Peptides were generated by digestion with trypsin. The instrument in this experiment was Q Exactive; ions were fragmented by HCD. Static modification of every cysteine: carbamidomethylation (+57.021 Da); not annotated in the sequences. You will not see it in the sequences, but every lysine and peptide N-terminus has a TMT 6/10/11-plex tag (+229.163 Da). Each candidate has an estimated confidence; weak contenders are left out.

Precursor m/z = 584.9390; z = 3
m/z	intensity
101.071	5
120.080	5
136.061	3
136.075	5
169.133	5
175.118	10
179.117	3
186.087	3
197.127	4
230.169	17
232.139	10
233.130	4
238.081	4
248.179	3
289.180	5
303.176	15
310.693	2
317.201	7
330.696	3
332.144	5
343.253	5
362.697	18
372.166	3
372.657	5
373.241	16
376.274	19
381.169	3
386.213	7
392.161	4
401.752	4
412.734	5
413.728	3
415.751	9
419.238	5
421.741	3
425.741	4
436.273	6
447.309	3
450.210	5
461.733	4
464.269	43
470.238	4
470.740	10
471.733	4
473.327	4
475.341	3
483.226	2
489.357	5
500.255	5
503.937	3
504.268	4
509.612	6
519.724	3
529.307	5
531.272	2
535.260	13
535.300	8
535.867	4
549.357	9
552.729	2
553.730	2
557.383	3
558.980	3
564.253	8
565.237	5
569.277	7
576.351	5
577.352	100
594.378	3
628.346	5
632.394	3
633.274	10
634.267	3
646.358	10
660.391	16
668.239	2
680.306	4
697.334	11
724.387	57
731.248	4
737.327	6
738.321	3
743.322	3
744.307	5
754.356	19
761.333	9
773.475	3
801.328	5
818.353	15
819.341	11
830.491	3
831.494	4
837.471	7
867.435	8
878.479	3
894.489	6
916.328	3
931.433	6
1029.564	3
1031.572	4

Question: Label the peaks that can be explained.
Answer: 101.071 is imm. Q; 120.080 is imm. F; 175.118 is y1; 186.087 is int(GQ); 230.169 is cleaved tag; 232.139 is y2; 303.176 is y3; 317.201 is b1; 381.169 is y7-H3PO4(2+); 386.213 is y4-CH4SO; 436.273 is a2; 450.210 is y4; 464.269 is b2; 500.255 is y5-CH4SO; 549.357 is a3; 564.253 is y5; 577.352 is b3; 633.274 is y6-H3PO4; 660.391 is b4-CH4SO; 724.387 is b4; 731.248 is y6; 761.333 is y7-H3PO4; 773.475 is b5-CH4SO; 818.353 is y8-H3PO4; 830.491 is b6-CH4SO; 837.471 is b5; 894.489 is b6; 916.328 is y8; 931.433 is y9-H3PO4

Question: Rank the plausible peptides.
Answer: SFLM(+15.99)LGQS(+79.97)NM(+15.99)AGR [0.99]

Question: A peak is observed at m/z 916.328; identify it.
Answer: Ion: y8. m/z: 916.328. Corresponds to the last 8 residues (GQSNMAGR), charge 1+.

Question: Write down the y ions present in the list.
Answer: y1, y2, y3, y4, y5, y6 and y8.

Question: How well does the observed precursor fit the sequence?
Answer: By calculation the m/z is 584.9386, which means an error of +0.7 ppm.

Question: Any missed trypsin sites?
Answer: None were missed.